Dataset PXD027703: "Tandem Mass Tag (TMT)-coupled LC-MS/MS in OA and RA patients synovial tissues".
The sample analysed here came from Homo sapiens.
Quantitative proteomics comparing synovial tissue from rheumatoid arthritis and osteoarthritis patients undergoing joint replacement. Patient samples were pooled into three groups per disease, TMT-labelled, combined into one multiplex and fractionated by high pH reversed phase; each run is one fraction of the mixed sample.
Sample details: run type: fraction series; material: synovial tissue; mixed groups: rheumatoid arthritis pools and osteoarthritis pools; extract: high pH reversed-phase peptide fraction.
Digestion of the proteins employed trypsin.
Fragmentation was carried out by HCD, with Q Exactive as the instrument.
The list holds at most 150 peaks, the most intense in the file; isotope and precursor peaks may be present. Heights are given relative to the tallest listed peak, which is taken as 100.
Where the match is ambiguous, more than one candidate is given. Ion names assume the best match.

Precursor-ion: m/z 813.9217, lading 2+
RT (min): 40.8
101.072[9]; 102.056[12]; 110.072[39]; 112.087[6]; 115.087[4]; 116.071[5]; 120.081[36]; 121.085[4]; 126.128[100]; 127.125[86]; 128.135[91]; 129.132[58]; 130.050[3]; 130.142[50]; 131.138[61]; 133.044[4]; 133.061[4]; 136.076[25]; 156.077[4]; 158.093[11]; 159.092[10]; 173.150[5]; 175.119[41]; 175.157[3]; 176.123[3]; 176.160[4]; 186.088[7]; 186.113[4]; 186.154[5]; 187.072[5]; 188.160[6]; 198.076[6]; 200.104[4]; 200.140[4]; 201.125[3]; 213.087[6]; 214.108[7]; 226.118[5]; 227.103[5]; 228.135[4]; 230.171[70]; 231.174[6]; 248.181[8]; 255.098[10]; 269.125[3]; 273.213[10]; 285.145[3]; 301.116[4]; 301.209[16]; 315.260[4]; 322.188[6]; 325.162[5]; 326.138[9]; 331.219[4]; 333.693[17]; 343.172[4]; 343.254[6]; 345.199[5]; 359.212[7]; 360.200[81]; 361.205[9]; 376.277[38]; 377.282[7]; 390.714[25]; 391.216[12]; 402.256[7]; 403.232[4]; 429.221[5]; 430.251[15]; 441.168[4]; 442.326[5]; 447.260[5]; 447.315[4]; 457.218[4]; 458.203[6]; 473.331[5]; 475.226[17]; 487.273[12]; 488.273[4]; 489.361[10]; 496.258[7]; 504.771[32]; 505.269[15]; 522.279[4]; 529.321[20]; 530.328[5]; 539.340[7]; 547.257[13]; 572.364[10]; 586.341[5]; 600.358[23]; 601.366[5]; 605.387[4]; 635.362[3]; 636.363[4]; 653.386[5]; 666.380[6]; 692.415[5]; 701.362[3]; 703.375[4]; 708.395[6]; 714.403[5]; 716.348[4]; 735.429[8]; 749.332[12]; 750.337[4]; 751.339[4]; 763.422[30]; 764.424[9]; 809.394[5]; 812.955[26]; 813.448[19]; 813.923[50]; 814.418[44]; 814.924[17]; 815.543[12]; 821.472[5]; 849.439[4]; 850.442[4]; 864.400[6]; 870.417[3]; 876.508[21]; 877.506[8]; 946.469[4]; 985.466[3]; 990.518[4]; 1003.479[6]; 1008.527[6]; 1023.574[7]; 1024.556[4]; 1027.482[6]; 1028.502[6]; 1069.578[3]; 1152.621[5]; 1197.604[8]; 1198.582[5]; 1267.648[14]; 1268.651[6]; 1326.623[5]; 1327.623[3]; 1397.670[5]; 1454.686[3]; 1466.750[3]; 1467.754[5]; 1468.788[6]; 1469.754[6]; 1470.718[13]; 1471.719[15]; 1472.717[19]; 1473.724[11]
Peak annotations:
* 101.072 = imm. Q
* 102.056 = imm. E
* 112.087 = imm. R-17
* 120.081 = imm. F
* 121.085 = imm. F+i
* 126.128 = reporter
* 127.125 = reporter
* 128.135 = reporter
* 129.132 = reporter
* 130.142 = reporter
* 131.138 = reporter
* 136.076 = imm. Y
* 158.093 = y1-17
* 175.119 = y1
* 176.123 = y1+i
* 230.171 = cleaved tag
* 231.174 = cleaved tag+i
* 273.213 = a1
* 301.116 = internal N(deam)GQ
* 301.209 = b1
* 343.172 = y3-17
* 360.200 = y3
* 361.205 = y3+i
* 402.256 = a2
* 430.251 = b2
* 447.260 = internal GLYL
* 457.218 = y4-18
* 458.203 = y4-17
* 475.226 = y4
* 487.273 = b3
* 488.273 = b3+i
* 572.364 = a4
* 600.358 = b4
* 601.366 = b4+i
* 735.429 = a5
* 751.339 = y6
* 763.422 = b5
* 764.424 = b5+i
* 813.923 = p^2
* 814.418 = p^2+i
* 814.924 = p^2+2i
* 876.508 = b6
* 877.506 = b6+i
* 1023.574 = b7
* 1027.482 = y8
* 1152.621 = b8
* 1197.604 = y10
* 1267.648 = b9
* 1268.651 = b9+i
Candidate: (tmt)-AEGLYLFEN(deam)GQR [99%]
Mods: a TMT 6/10/11-plex tag on the N-terminus and deamidation on N9; Formula: C70[13C]4H112N17[15N]O23; Monoisotopic mass: 1625.8252 Da; Error: +2.2 ppm; Intensity explained: 60%; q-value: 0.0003; Protein's organism: Homo sapiens; Measured neutral mass: 1625.829 Da; Residues the ladder does not order: G10-Q11